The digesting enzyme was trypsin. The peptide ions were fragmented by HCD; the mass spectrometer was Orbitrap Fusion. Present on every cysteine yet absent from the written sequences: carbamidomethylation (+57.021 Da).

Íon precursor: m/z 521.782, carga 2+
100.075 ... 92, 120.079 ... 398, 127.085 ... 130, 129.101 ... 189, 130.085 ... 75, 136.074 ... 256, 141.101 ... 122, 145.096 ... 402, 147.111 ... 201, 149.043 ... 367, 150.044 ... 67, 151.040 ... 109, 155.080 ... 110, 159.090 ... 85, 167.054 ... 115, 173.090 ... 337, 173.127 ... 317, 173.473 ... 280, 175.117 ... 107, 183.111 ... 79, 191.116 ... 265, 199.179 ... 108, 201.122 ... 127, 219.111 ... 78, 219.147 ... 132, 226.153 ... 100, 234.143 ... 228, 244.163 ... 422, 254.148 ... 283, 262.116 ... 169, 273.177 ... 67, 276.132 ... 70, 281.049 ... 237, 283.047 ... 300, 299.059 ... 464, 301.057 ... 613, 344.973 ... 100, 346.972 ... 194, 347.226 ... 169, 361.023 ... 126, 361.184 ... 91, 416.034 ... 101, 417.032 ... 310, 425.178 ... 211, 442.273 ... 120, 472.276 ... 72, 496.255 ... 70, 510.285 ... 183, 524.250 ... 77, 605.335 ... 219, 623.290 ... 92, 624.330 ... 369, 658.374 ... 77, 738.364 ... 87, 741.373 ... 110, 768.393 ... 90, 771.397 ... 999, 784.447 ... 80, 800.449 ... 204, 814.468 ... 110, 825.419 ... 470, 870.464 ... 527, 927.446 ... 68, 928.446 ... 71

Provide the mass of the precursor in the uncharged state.
That works out to 1041.549 Da: (m/z − 1.00728) × 2.

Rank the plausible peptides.
1) ATVFNYLSK (prob. 99%)

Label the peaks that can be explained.
120.079 imm. F, 129.101 y1-H2O, 130.085 y1-NH3, 136.074 imm. Y, 145.096 a2, 147.111 y1, 155.080 b2-H2O, 173.090 b2, 234.143 y2, 244.163 a3, 254.148 b3-H2O, 347.226 y3, 361.184 VFN internal, 425.178 FNY internal, 510.285 y4, 524.250 VFNY internal, 624.330 y5, 771.397 y6, 870.464 y7

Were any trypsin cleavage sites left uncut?
No missed sites.

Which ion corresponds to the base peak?
m/z 771.397 is identified as y6, representing the last 6 residues (FNYLSK), charge 1+.

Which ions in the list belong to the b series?
b2.